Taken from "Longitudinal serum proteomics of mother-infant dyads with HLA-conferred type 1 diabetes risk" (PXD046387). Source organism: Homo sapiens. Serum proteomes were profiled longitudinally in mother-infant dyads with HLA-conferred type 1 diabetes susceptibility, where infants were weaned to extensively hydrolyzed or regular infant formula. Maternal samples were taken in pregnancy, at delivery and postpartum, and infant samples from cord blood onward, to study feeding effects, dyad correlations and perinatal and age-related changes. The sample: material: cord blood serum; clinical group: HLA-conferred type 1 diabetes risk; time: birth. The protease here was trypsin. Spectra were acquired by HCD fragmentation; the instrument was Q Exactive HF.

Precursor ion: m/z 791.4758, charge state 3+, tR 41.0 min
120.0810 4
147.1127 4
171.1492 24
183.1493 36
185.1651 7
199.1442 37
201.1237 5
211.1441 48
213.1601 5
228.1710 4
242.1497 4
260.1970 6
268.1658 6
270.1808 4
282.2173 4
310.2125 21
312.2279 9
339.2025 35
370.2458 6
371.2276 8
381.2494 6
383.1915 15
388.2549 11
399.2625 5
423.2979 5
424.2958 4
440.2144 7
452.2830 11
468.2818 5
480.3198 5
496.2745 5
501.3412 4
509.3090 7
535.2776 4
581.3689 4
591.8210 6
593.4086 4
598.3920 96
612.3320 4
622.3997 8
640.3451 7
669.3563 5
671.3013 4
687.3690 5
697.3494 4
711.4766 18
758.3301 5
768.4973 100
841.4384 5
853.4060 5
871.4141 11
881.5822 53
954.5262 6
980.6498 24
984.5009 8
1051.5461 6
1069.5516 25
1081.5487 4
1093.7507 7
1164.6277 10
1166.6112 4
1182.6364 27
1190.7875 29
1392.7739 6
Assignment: VVLSSGSGPGLDLPLVLGLPLQLK (prob. 0.99)
Modifications: none
Chemical formula: C110H190N26O31
Calculated mass: 2371.4090 Da
Bond coverage: 17 of 23
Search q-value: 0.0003
Protein's organism: Homo sapiens
Peak assignments:
y1: 147.1127
a2: 171.1492
int LP-CO: 183.1493
int VL-CO: 185.1651
b2: 199.1442
int LS: 201.1237
int LP: 211.1441
int VL: 213.1601
int LQ: 242.1497
y2: 260.1970
int PGL: 268.1658
int VLG: 270.1808
int PLV: 310.2125
b3: 312.2279
int PLQ: 339.2025
y3-H2O: 370.2458
y3-NH3: 371.2276
b4-H2O: 381.2494
int PGLD: 383.1915
y3: 388.2549
b4: 399.2625
int LPLV: 423.2979
b5-H2O: 468.2818
int PLVLG: 480.3198
int PGLDL: 496.2745
y4: 501.3412
y5-NH3: 581.3689
y5: 598.3920
b7-H2O: 612.3320
b8-H2O: 669.3563
b8: 687.3690
y6: 711.4766
y7: 768.4973
b10: 841.4384
y8: 881.5822
b11: 954.5262
y9: 980.6498
b12-H2O: 1051.5461
b12: 1069.5516
b13-H2O: 1164.6277
b13: 1182.6364
y11: 1190.7875
b15: 1392.7739